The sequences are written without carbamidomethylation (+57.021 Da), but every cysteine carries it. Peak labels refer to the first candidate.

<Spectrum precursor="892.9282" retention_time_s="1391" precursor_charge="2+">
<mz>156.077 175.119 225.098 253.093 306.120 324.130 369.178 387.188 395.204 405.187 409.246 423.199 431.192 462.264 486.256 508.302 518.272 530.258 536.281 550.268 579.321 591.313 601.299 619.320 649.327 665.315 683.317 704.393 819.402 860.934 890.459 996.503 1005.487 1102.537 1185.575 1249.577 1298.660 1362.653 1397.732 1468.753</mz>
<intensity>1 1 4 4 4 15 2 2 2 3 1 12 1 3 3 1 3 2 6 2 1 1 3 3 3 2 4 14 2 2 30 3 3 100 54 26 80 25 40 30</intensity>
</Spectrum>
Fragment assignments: y1 175.119, a2 225.098, b2 253.093, b3-H2O 306.120, b3 324.130, a4 395.204, b4-H2O 405.187, b4 423.199, y4 462.264, b5-H2O 518.272, b5 536.281, y5 591.313, b6-CH4SO 619.320, b6 683.317, y6 704.393, p-CH4SO²⁺ 860.934, y8 890.459, y9 1005.487, y10 1102.537, y11-CH4SO 1185.575, y11 1249.577, y12-CH4SO 1298.660, y12 1362.653, y13-CH4SO 1397.732
Proposed peptide: N[Deamidated]HAVIM[Oxidation]PDADIESTVR 98%
Mods: deamidation on N1 and oxidation on M6; Bond coverage: 11 of 15; Precursor neutral mass: 1783.842 Da

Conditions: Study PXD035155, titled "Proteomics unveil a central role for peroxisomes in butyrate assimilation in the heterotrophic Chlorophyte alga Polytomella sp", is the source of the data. The specimen is from Polytomella sp. SAG 198.80. Conditions of this sample: strain: SAG 198.80; material: cells; medium: HBP medium with butyrate (1 gC/L); time: exponential growth phase. Enzyme used for proteolysis: trypsin. Instrument: Q Exactive HF.